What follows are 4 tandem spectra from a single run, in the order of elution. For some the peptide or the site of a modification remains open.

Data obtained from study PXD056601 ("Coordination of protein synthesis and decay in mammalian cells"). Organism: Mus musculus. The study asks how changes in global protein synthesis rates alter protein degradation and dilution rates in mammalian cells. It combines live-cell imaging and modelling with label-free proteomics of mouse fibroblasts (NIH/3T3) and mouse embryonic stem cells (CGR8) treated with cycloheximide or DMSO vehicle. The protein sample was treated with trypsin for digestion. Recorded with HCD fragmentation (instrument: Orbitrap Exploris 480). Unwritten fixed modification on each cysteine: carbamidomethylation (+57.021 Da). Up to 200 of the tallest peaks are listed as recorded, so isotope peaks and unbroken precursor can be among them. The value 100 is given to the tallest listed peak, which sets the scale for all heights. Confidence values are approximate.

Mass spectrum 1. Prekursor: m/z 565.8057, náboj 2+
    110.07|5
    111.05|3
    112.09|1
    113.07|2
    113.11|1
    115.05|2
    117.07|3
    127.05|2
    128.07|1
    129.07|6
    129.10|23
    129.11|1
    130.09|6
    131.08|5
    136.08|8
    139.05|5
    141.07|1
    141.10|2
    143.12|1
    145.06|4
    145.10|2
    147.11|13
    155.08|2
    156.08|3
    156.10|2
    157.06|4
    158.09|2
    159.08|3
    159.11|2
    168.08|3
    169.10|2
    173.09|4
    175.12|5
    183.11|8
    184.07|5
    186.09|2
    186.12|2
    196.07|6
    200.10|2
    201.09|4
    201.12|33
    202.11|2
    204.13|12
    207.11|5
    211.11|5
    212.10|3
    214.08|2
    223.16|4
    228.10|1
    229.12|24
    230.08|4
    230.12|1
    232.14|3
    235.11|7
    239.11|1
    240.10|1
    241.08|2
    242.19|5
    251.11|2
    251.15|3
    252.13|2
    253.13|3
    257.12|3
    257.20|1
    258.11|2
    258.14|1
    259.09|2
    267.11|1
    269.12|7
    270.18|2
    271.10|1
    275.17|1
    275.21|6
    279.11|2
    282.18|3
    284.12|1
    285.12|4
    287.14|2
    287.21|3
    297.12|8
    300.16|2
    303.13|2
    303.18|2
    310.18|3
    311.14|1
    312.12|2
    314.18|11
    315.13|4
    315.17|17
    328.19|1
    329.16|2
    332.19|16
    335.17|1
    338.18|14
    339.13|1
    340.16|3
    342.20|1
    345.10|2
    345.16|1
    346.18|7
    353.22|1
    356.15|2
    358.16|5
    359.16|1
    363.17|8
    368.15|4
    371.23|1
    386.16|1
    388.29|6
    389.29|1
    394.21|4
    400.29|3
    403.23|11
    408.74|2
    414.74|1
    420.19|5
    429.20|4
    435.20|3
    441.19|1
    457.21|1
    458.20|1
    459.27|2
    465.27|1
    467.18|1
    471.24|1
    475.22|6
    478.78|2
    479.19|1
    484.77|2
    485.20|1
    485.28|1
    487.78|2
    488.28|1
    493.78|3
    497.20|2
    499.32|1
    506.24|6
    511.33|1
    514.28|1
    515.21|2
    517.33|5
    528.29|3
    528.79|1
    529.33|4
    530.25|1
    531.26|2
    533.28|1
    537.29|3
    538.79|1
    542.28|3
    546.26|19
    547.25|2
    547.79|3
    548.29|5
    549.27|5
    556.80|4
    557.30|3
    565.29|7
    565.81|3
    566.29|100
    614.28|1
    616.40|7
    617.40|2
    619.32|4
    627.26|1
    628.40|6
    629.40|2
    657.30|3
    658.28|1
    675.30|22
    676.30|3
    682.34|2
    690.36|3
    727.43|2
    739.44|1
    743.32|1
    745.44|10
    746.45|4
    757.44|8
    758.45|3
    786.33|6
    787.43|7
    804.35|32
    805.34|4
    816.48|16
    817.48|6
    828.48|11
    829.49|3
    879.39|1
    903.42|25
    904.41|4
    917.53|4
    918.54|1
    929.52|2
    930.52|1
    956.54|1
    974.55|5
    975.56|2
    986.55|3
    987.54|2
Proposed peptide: QEQELDIKK
P(correct): 80%
Other possibilities: none of these [20%]
Measured neutral mass: 1129.597 Da
Peak assignments: 129.10: y(1)-H2O+, 130.09: y(1)-NH3+, 147.11: y(1)+, 230.12: a(2)+, 240.10: b(2)-H2O+, 241.08: b(2)-NH3+, 257.20: y(2)-H2O+, 258.11: b(2)+, 275.21: y(2)+, 386.16: b(3)+, 388.29: y(3)+, 389.29: y(3)+ isotope, 497.20: b(4)-H2O+, 515.21: b(4)+, 556.80: prec-H2O++, 557.30: prec-H2O++ isotope, 565.81: prec++, 616.40: y(5)+, 617.40: y(5)+ isotope, 727.43: y(6)-H2O+, 743.32: b(6)+, 745.44: y(6)+, 746.45: y(6)+ isotope

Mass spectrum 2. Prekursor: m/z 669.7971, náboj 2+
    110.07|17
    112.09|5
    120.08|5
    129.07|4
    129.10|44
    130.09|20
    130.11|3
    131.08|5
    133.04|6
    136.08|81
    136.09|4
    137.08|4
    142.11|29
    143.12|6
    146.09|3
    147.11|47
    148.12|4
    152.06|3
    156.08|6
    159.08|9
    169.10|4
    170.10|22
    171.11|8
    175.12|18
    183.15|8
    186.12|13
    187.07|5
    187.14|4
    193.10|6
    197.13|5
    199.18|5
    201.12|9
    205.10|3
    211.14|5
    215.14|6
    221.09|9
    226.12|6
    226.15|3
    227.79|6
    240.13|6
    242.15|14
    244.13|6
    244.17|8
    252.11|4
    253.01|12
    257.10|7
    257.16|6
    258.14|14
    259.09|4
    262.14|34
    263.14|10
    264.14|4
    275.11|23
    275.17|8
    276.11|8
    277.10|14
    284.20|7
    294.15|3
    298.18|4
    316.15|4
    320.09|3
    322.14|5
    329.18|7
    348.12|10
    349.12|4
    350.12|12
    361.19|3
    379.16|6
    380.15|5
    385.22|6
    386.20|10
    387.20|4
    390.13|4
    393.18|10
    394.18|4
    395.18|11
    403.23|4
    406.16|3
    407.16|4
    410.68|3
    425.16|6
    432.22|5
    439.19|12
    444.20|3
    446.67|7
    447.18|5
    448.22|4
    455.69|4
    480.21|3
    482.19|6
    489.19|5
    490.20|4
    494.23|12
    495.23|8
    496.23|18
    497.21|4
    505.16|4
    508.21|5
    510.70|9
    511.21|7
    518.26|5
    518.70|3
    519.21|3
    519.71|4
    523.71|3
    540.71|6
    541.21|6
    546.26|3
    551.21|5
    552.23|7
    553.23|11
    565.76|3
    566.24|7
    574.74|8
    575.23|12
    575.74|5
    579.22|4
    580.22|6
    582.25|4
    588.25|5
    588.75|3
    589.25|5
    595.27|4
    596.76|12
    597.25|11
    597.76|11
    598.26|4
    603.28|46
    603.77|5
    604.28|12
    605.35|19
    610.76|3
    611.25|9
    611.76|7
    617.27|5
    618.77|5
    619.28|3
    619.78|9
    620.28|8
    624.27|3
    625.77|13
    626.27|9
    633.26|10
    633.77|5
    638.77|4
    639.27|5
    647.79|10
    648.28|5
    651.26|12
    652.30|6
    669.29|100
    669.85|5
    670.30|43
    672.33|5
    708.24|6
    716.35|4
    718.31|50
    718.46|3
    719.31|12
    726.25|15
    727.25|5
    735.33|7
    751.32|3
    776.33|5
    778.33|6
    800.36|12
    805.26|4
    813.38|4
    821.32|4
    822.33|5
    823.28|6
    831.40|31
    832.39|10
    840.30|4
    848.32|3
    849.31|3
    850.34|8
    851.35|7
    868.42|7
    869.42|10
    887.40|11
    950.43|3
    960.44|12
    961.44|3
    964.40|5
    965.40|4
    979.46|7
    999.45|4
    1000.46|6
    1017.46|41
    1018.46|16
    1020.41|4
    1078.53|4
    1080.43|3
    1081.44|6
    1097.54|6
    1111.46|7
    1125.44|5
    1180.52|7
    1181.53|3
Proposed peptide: TGYGEIN(deam)GNAGER
P(correct): 98%
PTMs: deamidation on N7; Monoisotopic mass: 1337.5848 Da; Share of listed intensity explained: 22%; From protein: FMR1-interacting protein NUFIP2 (Nufip2, Q5F2E7); Measured neutral mass: 1337.580 Da; Stretches of unproven order: T1-G2, G11-E12
Peak assignments: 112.09: imm R-NH3, 131.08: a(2)+, 136.08: imm Y, 137.08: imm Y isotope, 159.08: b(2)+, 175.12: y(1)+, 294.15: a(3)+, 322.14: b(3)+, 361.19: y(3)+, 379.16: b(4)+, 407.16: internal GYGE, 432.22: y(4)+, 480.21: a(5)+, 508.21: b(5)+, 546.26: y(5)+, 582.25: y(11)-NH3++, 603.28: y(6)+, 610.76: y(12)-NH3++, 718.31: y(7)+, 719.31: y(7)+ isotope, 813.38: y(8)-H2O+, 831.40: y(8)+, 832.39: y(8)+ isotope, 960.44: y(9)+, 961.44: y(9)+ isotope, 999.45: y(10)-H2O+, 1017.46: y(10)+, 1018.46: y(10)+ isotope, 1180.52: y(11)+, 1181.53: y(11)+ isotope

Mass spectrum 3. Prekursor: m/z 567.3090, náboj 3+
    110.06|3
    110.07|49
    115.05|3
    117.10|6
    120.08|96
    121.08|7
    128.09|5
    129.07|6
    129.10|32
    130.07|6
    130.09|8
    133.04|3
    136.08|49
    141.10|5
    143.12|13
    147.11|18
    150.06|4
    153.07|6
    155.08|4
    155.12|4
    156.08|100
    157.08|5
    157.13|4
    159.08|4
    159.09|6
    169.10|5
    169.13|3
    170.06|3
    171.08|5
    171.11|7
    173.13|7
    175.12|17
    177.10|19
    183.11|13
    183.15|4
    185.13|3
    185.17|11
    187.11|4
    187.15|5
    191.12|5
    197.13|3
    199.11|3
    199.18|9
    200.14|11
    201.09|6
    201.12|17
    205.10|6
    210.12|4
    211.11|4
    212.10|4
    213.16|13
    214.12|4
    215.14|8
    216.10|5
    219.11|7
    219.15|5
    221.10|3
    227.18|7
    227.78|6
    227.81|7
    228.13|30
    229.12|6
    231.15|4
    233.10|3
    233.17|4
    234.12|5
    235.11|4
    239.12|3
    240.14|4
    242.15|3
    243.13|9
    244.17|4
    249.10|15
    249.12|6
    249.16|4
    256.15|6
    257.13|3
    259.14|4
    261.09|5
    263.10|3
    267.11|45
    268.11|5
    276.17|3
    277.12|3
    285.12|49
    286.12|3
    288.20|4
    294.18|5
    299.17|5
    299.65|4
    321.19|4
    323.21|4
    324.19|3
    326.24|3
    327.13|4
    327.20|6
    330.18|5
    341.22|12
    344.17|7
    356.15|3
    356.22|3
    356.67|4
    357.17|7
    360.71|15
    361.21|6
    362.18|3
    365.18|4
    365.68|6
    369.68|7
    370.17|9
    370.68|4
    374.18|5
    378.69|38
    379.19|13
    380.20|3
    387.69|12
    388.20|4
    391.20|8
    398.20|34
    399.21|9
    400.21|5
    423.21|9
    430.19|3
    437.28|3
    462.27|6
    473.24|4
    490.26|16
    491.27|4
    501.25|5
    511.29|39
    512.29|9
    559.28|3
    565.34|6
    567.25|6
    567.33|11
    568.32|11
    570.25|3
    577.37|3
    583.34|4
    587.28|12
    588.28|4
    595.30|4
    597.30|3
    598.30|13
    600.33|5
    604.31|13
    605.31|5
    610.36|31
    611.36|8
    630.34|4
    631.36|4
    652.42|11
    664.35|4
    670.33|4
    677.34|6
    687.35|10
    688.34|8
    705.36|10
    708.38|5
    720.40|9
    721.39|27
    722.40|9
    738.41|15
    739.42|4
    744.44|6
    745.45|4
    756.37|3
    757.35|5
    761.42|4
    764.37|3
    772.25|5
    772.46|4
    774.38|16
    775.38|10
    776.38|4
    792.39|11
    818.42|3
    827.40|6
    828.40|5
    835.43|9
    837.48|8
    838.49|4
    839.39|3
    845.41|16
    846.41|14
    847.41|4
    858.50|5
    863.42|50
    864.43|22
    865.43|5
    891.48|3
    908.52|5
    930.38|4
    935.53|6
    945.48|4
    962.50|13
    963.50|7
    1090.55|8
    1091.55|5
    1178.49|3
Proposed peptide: KFDVNTSAVQVLIEH
P(correct): 90%
PTMs: none; Monoisotopic mass: 1698.8941 Da; Share of listed intensity explained: 58%; Measured neutral mass: 1698.905 Da; Cleavage: one end was not made by the enzyme; Stretches of unproven order: K1-F2
Peak assignments: 110.07: imm H, 120.08: imm F, 121.08: imm F isotope, 143.12: internal AV-CO, 156.08: y(1)+, 157.08: y(1)+ isotope, 159.08: internal SA, 171.11: internal AV, 185.17: internal VL-CO, 199.18: internal LI-CO, 200.14: internal VQ-CO, 213.16: internal VL, 214.12: internal VN, 215.14: internal IE-CO, 216.10: internal NT, 227.18: internal LI, 228.13: internal VQ, 235.11: internal FD-CO, 243.13: internal IE, 256.15: y(4)++, 259.14: b(2)-NH3+, 263.10: internal FD, 267.11: y(2)-H2O+, 268.11: y(2)-H2O+ isotope, 276.17: b(2)+, 285.12: y(2)+, 286.12: y(2)+ isotope, 299.17: internal AVQ, 326.24: internal VLI, 327.20: internal VQV, 344.17: b(6)-H2O++, 356.22: internal LIE, 360.71: y(6)-H2O++, 361.21: y(6)-H2O++ isotope, 380.20: y(3)-H2O+, 387.69: b(7)-H2O++, 388.20: b(7)-H2O++ isotope, 391.20: b(3)+, 398.20: y(3)+, 399.21: y(3)+ isotope, 400.21: y(3)+ 2nd isotope, 423.21: b(8)-H2O++, 430.19: internal DVNT, 462.27: a(4)+, 473.24: b(4)-NH3+, 490.26: b(4)+, 491.27: b(4)+ isotope, 511.29: y(4)+, 512.29: y(4)+ isotope, 587.28: b(5)-NH3+, 604.31: b(5)+, 605.31: b(5)+ isotope, 610.36: y(5)+, 611.36: y(5)+ isotope, 687.35: b(6)-H2O+, 705.36: b(6)+, 720.40: y(6)-H2O+, 721.39: y(6)-NH3+, 722.40: y(6)-NH3+ isotope, 738.41: y(6)+, 739.42: y(6)+ isotope, 774.38: b(7)-H2O+, 775.38: b(7)-H2O+ isotope, 776.38: b(7)-H2O+ 2nd isotope, 792.39: b(7)+, 835.43: a(8)+, 837.48: y(7)+, 845.41: b(8)-H2O+, 846.41: b(8)-H2O+ isotope, 863.42: b(8)+, 864.43: b(8)+ isotope, 865.43: b(8)+ 2nd isotope, 908.52: y(8)+, 962.50: b(9)+, 963.50: b(9)+ isotope, 1090.55: b(10)+, 1091.55: b(10)+ isotope

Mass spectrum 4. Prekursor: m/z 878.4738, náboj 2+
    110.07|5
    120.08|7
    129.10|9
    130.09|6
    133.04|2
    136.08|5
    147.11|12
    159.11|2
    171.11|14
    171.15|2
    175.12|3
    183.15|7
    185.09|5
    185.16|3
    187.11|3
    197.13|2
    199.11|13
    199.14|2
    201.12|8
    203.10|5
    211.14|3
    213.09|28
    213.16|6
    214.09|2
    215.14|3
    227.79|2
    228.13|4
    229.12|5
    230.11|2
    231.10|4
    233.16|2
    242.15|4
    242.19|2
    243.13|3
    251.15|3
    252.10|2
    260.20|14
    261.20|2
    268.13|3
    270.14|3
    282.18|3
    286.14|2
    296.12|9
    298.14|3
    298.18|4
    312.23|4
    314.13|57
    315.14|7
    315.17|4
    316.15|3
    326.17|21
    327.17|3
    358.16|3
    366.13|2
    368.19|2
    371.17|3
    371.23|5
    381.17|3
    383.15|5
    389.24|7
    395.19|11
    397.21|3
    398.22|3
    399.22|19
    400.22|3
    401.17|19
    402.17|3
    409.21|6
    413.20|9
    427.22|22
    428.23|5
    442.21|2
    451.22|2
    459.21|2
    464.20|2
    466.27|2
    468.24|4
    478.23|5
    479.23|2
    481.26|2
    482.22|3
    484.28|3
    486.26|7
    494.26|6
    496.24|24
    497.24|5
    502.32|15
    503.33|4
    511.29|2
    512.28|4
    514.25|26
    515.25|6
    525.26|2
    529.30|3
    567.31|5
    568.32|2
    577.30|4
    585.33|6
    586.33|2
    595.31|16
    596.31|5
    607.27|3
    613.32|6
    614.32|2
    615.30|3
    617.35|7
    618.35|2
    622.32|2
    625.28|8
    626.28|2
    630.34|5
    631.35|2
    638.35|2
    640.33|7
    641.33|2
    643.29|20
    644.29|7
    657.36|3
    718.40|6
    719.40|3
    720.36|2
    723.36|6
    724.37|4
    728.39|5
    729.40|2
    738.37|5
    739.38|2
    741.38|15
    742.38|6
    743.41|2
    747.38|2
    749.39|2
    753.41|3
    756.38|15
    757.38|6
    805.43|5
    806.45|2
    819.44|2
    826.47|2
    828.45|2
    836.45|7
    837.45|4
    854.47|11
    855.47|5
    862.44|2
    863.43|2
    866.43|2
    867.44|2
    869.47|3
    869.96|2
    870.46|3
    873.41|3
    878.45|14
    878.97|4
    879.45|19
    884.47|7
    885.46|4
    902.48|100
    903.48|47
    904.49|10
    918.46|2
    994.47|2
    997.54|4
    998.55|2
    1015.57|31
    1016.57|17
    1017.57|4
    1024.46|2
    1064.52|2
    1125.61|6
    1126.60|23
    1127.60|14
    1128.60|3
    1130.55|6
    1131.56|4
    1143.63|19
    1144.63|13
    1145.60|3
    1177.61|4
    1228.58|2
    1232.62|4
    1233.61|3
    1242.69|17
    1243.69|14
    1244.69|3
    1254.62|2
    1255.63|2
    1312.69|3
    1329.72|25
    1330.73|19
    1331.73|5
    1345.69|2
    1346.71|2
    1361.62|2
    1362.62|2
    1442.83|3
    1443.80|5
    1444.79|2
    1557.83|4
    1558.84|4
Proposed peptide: TPDLSVQLPSTDLELK
P(correct): 75%
Other possibilities: none of these [25%]
Measured neutral mass: 1754.933 Da
Peak assignments: 129.10: y(1)-H2O+, 130.09: y(1)-NH3+, 147.11: y(1)+, 159.11: internal SV-CO, 171.11: a(2)+, 183.15: internal LP-CO, 185.09: internal PS, 187.11: internal SV, 199.11: b(2)+, 201.12: internal LS, 211.14: internal LP, 213.09: internal PD, 214.09: internal PD isotope, 215.14: internal LE-CO, 228.13: internal VQ, 229.12: internal DL, 242.15: internal QL, 242.19: y(2)-H2O+, 243.13: internal LE, 260.20: y(2)+, 261.20: y(2)+ isotope, 286.14: a(3)+, 296.12: b(3)-H2O+, 298.18: internal LPS, 314.13: b(3)+, 315.14: b(3)+ isotope, 315.17: internal SVQ, 326.17: internal PDL, 327.17: internal PDL isotope, 358.16: internal DLE, 371.23: y(3)-H2O+, 389.24: y(3)+, 399.22: a(4)+, 400.22: a(4)+ isotope, 401.17: internal PSTD, 402.17: internal PSTD isotope, 409.21: b(4)-H2O+, 413.20: internal PDLS, 427.22: b(4)+, 459.21: internal TDLE, 486.26: a(5)+, 496.24: b(5)-H2O+, 497.24: b(5)-H2O+ isotope, 502.32: y(4)+, 503.33: y(4)+ isotope, 514.25: b(5)+, 515.25: b(5)+ isotope, 585.33: a(6)+, 586.33: a(6)+ isotope, 595.31: b(6)-H2O+, 596.31: b(6)-H2O+ isotope, 613.32: b(6)+, 614.32: b(6)+ isotope, 617.35: y(5)+, 618.35: y(5)+ isotope, 640.33: internal PDLSVQ, 641.33: internal PDLSVQ isotope, 643.29: internal PSTDLE, 644.29: internal PSTDLE isotope, 718.40: y(6)+, 719.40: y(6)+ isotope, 723.36: b(7)-H2O+, 724.37: b(7)-H2O+ isotope, 741.38: b(7)+, 742.38: b(7)+ isotope, 805.43: y(7)+, 826.47: a(8)+, 836.45: b(8)-H2O+, 837.45: b(8)-H2O+ isotope, 854.47: b(8)+, 855.47: b(8)+ isotope, 869.47: prec-H2O++, 869.96: prec-H2O++ isotope, 870.46: prec-H2O++ 2nd isotope, 884.47: y(8)-H2O+, 885.46: y(8)-H2O+ isotope, 902.48: y(8)+, 903.48: y(8)+ isotope, 904.49: y(8)+ 2nd isotope, 1015.57: y(9)+, 1016.57: y(9)+ isotope, 1017.57: y(9)+ 2nd isotope, 1125.61: y(10)-H2O+, 1126.60: y(10)-NH3+, 1127.60: y(10)-NH3+ isotope, 1128.60: y(10)-NH3+ 2nd isotope, 1143.63: y(10)+, 1144.63: y(10)+ isotope, 1242.69: y(11)+, 1243.69: y(11)+ isotope, 1244.69: y(11)+ 2nd isotope, 1254.62: b(12)+, 1255.63: b(12)+ isotope, 1312.69: y(12)-NH3+, 1329.72: y(12)+, 1330.73: y(12)+ isotope, 1331.73: y(12)+ 2nd isotope, 1557.83: y(14)+, 1558.84: y(14)+ isotope